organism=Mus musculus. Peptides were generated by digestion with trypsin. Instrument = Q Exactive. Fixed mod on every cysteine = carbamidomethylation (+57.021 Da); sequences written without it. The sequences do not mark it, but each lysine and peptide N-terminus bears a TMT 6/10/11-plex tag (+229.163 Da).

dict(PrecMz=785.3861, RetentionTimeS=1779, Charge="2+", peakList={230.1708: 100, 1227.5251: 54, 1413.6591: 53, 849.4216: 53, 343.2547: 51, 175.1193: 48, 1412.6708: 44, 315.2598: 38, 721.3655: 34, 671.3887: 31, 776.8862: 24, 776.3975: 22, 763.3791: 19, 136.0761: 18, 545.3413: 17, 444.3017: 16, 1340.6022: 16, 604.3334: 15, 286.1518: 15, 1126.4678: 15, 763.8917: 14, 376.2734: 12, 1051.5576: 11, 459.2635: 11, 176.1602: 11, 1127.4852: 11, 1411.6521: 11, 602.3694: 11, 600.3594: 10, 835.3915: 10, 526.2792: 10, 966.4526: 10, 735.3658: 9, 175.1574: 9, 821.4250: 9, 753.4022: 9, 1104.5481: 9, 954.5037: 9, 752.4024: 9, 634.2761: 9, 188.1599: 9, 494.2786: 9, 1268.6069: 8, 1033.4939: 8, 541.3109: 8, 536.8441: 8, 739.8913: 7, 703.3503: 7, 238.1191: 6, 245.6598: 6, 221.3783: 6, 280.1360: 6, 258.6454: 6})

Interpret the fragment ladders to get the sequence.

With m/z 785.3861 and charge 2+, the precursor has a neutral mass of 1568.758 Da.

In the y series, reading runs from the C-terminus and begins at water plus a proton (19.018):
y1 175.1193: +156.1015 = R
y ion 721.3655: +546.2462 = a gap (residues unknown)
y ion 835.3915: +114.0260 = N
y ion 1126.4678: +291.0763 = possibly C(+57.02) + M
y ion 1227.5251: +101.0573 = T
The whole peptide (MH+) lies 342.24 above the last y ion, matching L/I with the terminal +229.16

b ions in order from the N-terminus, measured from a proton (1.007):
b1 343.2547: +342.2474 = L/I with the terminal +229.16
b2 444.3017: +101.0470 = T
b3 604.3334: +160.0317 = C(+57.02)
b4 735.3658: +131.0324 = M
b5 849.4216: +114.0558 = N
b7 1033.4939: +184.0723 = possibly P + S
b8 1104.5481: +71.0542 = A
Delta (MH+ - H2O - last b): 447.21 = a gap (residues unknown)

The complement of y 175.1193 lies 291.10 from b 1104.5481: possibly Q + Y

Partial sequence: LTCMN(184.0723 Da)A(291.10 Da)R. Read L as L or I.

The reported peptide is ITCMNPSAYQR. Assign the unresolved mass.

184.0723 Da is PS, whose residues add up to 184.085.
291.10 Da is YQ, whose residues add up to 291.122.
Whole peptide: calculated 1568.764 Da, measured 1568.758.

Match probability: 0.99
Identified fragments:
- 175.1193: y1
- 721.3655: y6
- 835.3915: y7
- 966.4526: y8
- 1126.4678: y9
- 1227.5251: y10
- 343.2547: b1
- 444.3017: b2
- 604.3334: b3
- 735.3658: b4
- 849.4216: b5
- 1033.4939: b7
- 1104.5481: b8
- 286.1518: y2-NH3
- 703.3503: y6-H2O
- 315.2598: a1
- 821.4250: a5
- 776.3975: p-H2O 2+
- 776.8862: p-NH3 2+
- 136.0761: imm. Y
- 230.1708: whole tag